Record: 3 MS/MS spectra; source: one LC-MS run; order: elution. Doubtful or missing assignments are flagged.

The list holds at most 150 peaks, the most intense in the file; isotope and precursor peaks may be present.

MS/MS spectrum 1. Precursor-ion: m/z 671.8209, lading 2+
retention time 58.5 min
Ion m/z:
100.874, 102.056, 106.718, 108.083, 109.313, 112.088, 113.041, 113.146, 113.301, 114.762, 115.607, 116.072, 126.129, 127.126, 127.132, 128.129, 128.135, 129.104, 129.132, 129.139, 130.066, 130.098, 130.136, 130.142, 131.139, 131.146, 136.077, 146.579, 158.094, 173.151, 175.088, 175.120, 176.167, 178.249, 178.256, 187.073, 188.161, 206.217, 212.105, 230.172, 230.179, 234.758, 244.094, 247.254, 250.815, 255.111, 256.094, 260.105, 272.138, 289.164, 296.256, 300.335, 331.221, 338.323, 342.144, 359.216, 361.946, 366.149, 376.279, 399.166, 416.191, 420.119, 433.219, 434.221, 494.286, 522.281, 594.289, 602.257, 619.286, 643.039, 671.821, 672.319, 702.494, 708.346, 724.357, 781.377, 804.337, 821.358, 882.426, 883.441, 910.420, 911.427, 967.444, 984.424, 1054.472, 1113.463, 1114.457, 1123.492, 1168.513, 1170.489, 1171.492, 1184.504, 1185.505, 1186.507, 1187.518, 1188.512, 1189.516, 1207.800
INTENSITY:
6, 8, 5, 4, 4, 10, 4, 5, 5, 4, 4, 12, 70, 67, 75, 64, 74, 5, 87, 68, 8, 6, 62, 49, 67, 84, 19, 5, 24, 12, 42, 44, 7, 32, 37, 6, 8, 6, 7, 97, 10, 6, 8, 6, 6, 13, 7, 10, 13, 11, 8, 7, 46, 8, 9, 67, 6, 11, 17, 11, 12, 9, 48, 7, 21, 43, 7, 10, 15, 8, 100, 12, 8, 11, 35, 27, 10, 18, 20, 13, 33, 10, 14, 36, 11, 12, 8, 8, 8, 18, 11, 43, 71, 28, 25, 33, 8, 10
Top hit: (+229.16)-EYW(+15.99)GEGSNR
Certainty: fairly confident
Mods: a TMT 6/10/11-plex tag on the N-terminus and oxidation on W3; Molecular formula: C55[13C]4H84N15[15N]O20; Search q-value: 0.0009
What each peak is: 175.12 y1 | 289.16 y2 | 433.22 y4 | 619.29 y6 | 821.36 y7 | 984.42 y8 | 359.22 b1 | 522.28 b2 | 724.36 b3 | 781.38 b4 | 910.42 b5 | 967.44 b6 | 1054.47 b7 | 1168.51 b8 | 158.09 y1-17 | 272.14 y2-17 | 416.19 y4-17 | 602.26 y6-17 | 804.34 y7-17 | 331.22 a1 | 494.29 a2 | 882.43 a5 | 671.82 precursor(2+) | 187.07 GE internal | 244.09 GEG internal | 260.11 W(+15.99)G internal | 366.15 YW(+15.99) internal | 102.06 immonium E | 112.09 immonium R-17 | 136.08 immonium Y | 230.17 tag ion | 126.13 reporter | 127.13 reporter | 127.13 reporter | 128.13 reporter | 128.14 reporter | 129.13 reporter | 129.14 reporter | 130.14 reporter | 130.14 reporter | 131.14 reporter | 131.15 reporter | 434.22 y4 13C | 672.32 precursor(2+) 13C | 911.43 b5 13C

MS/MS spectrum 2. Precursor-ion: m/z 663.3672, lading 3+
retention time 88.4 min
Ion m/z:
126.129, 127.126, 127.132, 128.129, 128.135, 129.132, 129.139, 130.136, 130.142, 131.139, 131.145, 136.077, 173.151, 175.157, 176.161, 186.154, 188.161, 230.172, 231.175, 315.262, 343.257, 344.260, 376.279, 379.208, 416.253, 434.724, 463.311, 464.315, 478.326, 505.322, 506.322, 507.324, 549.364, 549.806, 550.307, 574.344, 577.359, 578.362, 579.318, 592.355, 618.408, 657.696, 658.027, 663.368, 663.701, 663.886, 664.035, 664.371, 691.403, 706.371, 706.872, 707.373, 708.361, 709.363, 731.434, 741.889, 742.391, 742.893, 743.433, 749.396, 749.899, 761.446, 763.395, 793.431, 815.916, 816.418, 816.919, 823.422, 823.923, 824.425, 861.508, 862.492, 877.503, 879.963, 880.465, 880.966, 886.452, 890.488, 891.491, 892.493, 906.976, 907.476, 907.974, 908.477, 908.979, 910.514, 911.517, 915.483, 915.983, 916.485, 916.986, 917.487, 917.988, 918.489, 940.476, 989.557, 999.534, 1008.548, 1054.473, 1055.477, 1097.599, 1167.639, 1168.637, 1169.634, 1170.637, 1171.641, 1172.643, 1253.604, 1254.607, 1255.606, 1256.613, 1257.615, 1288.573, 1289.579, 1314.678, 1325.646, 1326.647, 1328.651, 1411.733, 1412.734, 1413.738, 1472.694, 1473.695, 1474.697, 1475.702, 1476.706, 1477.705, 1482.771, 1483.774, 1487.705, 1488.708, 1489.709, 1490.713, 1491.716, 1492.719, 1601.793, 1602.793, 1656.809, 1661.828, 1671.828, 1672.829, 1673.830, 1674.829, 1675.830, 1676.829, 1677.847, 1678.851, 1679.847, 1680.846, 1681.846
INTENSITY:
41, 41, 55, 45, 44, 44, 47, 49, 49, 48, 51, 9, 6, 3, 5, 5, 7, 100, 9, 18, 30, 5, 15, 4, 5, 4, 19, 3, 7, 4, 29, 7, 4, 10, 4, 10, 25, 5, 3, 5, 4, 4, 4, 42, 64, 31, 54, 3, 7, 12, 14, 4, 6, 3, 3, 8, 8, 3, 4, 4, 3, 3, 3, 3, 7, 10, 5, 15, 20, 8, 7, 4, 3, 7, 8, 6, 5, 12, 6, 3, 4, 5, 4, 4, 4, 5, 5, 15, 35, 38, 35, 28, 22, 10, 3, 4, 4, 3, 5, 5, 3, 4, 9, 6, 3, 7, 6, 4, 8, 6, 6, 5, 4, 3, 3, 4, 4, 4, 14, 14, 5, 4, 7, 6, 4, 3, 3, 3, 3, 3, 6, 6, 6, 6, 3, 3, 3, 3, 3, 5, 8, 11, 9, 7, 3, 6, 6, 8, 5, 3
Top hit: (+229.16)-LYAPSEVIASNESK(+229.16), carrying a sodium ion in place of a proton (+21.982 Da) at an undetermined site
Certainty: fairly confident
What each peak is: 376.28 y1 | 463.31 y2 | 886.45 y6 | 999.53 y7 | 549.81 y8(2+) | 1314.68 y10 | 1411.73 y11 | 706.37 y11(2+) | 1482.77 y12 | 741.89 y12(2+) | 823.42 y13(2+) | 343.26 b1 | 506.32 b2 | 577.36 b3 | 761.45 b5 | 890.49 b6 | 989.56 b7 | 434.72 y6-18(2+) | 743.43 b5-18 | 315.26 a1 | 478.33 a2 | 549.36 a3 | 862.49 a6 | 657.70 precursor-17(3+) | 663.37 precursor(3+) | 136.08 immonium Y | 230.17 tag ion | 126.13 reporter | 127.13 reporter | 127.13 reporter | 128.13 reporter | 128.14 reporter | 129.13 reporter | 129.14 reporter | 130.14 reporter | 130.14 reporter | 131.14 reporter | 131.15 reporter | 231.18 tag ion 13C | 344.26 b1 13C | 464.32 y2 13C | 507.32 b2 13C | 550.31 y8(2+) 13C | 578.36 b3 13C | 658.03 precursor-17(3+) 13C | 663.70 precursor(3+) 13C | 664.04 precursor(3+) 13C2 | 664.37 precursor(3+) 13C3 | 706.87 y11(2+) 13C | 707.37 y11(2+) 13C2 | 742.39 y12(2+) 13C | 742.89 y12(2+) 13C2 | 823.92 y13(2+) 13C | 824.43 y13(2+) 13C2 | 891.49 b6 13C | 892.49 b6 13C2 | 1412.73 y11 13C | 1413.74 y11 13C2 | 1483.77 y12 13C

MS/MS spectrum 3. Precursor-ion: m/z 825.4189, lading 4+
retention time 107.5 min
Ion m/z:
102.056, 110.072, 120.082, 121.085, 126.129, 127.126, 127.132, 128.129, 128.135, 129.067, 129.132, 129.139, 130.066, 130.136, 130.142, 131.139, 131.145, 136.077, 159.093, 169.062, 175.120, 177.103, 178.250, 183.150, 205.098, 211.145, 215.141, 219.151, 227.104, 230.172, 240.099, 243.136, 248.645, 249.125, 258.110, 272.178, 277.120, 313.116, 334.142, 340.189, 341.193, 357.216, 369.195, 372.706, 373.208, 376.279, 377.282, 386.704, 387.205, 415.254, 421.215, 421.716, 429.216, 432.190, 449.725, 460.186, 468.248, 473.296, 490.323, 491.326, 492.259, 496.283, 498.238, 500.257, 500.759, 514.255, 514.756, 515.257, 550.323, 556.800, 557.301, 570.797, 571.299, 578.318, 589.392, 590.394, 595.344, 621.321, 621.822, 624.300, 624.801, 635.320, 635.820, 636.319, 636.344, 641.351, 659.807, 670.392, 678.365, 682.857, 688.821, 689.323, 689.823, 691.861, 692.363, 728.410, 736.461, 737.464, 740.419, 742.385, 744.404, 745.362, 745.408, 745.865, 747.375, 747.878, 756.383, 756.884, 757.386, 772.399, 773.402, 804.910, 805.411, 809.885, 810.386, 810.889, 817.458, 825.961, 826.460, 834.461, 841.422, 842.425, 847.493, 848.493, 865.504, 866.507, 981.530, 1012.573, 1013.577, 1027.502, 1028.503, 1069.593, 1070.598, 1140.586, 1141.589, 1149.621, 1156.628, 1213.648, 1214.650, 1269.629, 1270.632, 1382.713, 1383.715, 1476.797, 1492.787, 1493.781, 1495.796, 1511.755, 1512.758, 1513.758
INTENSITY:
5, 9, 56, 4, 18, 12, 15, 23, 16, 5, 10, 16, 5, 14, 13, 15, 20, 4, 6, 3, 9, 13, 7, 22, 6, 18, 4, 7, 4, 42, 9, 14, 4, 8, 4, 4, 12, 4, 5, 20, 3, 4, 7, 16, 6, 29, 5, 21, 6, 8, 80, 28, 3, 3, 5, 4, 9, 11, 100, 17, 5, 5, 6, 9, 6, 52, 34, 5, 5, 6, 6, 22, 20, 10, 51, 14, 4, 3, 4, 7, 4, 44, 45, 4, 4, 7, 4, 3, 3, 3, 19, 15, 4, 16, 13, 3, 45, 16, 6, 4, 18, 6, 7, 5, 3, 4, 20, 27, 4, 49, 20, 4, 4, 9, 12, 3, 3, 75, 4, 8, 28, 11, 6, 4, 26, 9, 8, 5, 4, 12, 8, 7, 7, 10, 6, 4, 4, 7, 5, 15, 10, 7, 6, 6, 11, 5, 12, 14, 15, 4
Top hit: (+229.16)-GQYGHC(+57.02)W(+15.99)IEIEPLEQGSGFEFVNK(+229.16)
Certainty: leaning
What each peak is: 376.28 y1 | 490.32 y2 | 589.39 y3 | 736.46 y4 | 865.50 y5 | 1012.57 y6 | 1069.59 y7 | 1156.63 y8 | 1213.65 y9 | 415.25 b2 | 578.32 b3 | 772.40 b5 | 386.70 b5(2+) | 624.30 b8(2+) | 688.82 b9(2+) | 745.36 b10(2+) | 809.89 b11(2+) | 473.30 y2-17 | 847.49 y5-18 | 550.32 a3 | 744.40 a5 | 334.14 GFE internal | 340.19 IEP internal | 468.25 PLEQ internal | 102.06 immonium E | 110.07 immonium H | 120.08 immonium F | 136.08 immonium Y | 159.09 immonium W | 230.17 tag ion | 126.13 reporter | 127.13 reporter | 127.13 reporter | 128.13 reporter | 128.14 reporter | 129.13 reporter | 129.14 reporter | 130.14 reporter | 130.14 reporter | 131.14 reporter | 131.15 reporter | 121.09 immonium F 13C | 341.19 IEP internal 13C | 377.28 y1 13C | 387.21 b5(2+) 13C | 491.33 y2 13C | 590.39 y3 13C | 624.80 b8(2+) 13C | 689.32 b9(2+) 13C | 689.82 b9(2+) 13C2 | 737.46 y4 13C | 745.41 a5 13C | 745.87 b10(2+) 13C | 773.40 b5 13C | 810.39 b11(2+) 13C | 810.89 b11(2+) 13C2 | 848.49 y5-18 13C | 866.51 y5 13C | 1013.58 y6 13C | 1070.60 y7 13C | 1214.65 y9 13C

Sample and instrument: Organism of origin: Desulfitobacterium hafniense DCB-2. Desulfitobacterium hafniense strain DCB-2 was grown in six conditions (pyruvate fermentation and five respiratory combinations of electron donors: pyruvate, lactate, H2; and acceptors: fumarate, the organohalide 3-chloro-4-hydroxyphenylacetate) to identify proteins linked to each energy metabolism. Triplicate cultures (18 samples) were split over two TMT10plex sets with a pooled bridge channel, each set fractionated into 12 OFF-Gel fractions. Recorded for this sample: strain: DCB-2; material: cells; extract: OFF-Gel peptide fraction; fraction: 02. The peptides come from proteins digested with trypsin. Fragmentation was carried out by HCD, with Orbitrap Fusion Lumos as the instrument.